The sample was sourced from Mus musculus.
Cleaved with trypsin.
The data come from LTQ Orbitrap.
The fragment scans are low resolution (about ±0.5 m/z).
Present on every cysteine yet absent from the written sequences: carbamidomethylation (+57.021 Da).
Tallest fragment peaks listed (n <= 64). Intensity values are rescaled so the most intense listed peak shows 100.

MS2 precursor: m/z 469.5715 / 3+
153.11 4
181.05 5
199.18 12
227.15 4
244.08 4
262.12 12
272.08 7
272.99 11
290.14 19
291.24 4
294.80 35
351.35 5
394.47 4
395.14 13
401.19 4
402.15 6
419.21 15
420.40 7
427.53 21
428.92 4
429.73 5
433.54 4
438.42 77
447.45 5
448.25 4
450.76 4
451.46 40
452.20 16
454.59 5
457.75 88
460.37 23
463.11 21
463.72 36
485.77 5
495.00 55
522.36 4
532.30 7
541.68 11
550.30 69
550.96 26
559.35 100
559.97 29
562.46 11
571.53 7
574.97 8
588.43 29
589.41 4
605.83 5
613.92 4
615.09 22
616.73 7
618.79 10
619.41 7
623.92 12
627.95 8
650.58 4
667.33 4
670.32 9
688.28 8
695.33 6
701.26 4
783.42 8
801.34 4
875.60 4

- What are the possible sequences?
  GLTNPSPHALEDR, 99%

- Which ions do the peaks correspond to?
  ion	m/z
b2-H2O	153.11
a3	244.08
y2	290.14
y3-H2O	401.19
y3	419.21
b9++	438.42
y8++	463.11
p-H2O+++	463.72
b10++	495.00
y4	532.30
b11-H2O++	550.30
b11++	559.35
y11++	618.79
b7	667.33
b9	875.60